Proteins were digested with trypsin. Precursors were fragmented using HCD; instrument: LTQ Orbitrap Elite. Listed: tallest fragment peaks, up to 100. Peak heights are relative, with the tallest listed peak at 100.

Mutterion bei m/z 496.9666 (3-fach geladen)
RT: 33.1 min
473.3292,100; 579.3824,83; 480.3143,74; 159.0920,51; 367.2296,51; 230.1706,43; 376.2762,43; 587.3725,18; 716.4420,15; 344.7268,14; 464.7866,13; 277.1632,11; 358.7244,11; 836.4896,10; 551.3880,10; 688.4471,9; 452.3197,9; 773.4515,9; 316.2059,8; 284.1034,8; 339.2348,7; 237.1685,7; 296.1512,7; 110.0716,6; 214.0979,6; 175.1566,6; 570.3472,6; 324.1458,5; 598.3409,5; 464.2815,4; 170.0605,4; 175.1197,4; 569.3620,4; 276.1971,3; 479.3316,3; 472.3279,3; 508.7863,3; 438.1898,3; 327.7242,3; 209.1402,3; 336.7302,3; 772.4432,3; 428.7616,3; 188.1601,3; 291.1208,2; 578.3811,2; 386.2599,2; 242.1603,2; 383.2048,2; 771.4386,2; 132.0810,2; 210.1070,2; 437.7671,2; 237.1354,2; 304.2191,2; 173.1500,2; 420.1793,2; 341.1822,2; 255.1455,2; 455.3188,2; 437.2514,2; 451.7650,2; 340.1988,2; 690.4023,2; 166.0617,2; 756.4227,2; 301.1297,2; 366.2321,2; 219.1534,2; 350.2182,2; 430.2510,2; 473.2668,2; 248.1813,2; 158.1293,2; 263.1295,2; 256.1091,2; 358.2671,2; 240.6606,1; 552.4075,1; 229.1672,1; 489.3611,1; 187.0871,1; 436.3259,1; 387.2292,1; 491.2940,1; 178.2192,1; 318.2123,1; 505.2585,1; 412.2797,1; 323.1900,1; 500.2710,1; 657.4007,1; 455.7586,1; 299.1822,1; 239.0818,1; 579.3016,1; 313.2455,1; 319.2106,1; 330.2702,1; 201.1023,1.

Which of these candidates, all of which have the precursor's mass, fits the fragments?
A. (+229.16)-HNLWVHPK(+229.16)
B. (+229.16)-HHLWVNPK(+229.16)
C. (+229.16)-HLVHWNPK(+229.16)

Answer: C
Matching b and y ions: 5 for A, 7 for B and 15 for C.

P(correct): 99%
Peak labels: 110.0716 -> Imm-H | 159.0920 -> Imm-W | 209.1402 -> int(VH-CO) | 230.1706 -> intact tag | 237.1354 -> int(VH) | 237.1685 -> y2(2+) | 240.6606 -> b2(2+) | 296.1512 -> int(HW-CO) | 301.1297 -> int(WN) | 324.1458 -> int(HW) | 339.2348 -> a1 | 350.2182 -> int(LVH) | 358.2671 -> y1-H2O | 358.7244 -> b4(2+) | 367.2296 -> b1 | 376.2762 -> y1 | 387.2292 -> y4(2+) | 438.1898 -> int(HWN) | 451.7650 -> b5(2+) | 452.3197 -> a2 | 455.3188 -> y2-H2O | 455.7586 -> y5(2+) | 473.3292 -> y2 | 480.3143 -> b2 | 491.2940 -> precursor-NH3(3+) | 500.2710 -> b6-NH3(2+) | 508.7863 -> b6(2+) | 551.3880 -> a3 | 569.3620 -> y3-H2O | 570.3472 -> y3-NH3 | 579.3824 -> b3 | 587.3725 -> y3 | 688.4471 -> a4 | 716.4420 -> b4 | 756.4227 -> y4-NH3 | 773.4515 -> y4